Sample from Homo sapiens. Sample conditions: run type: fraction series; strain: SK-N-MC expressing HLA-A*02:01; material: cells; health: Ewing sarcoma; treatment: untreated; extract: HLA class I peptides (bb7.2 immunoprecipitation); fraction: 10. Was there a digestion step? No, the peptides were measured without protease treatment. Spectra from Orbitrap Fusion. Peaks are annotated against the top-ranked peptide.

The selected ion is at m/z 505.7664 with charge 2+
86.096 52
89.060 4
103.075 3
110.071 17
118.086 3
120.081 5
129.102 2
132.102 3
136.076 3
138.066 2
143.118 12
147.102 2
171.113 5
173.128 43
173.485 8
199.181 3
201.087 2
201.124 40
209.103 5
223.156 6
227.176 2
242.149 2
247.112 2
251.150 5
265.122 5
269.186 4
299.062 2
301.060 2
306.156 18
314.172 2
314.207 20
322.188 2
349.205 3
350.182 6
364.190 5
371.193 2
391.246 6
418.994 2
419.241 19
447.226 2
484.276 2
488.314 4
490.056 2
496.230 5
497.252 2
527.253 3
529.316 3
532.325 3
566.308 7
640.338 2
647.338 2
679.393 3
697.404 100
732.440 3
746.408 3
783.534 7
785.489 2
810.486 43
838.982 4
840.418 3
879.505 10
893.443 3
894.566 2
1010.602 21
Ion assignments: 118.086 y1 +V | 265.122 y2 +M[Oxidation] | 364.190 y3 +V | 527.253 y4 +Y | 640.338 y5 +L | 840.418 y7 +AE | 171.113 b2 +GL | 242.149 b3 +A | 371.193 b4 +E | 484.276 b5 +L | 647.338 b6 +Y | 746.408 b7 +V | 893.443 b8 +M[Oxidation] | 201.124 y2-CH4SO | 247.112 y2-H2O | 143.118 a2 | 497.252 precursor-NH3++ | 86.096 immonium L/I | 136.076 immonium Y
Proposed peptide: GLAELYVM[Oxidation]V [0.99]
Elemental formula: C46H75N9O14S
Explained intensity: 26%
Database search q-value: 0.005
Protein: Vacuolar ATPase assembly protein VMA12 (VMA12, Q8N511)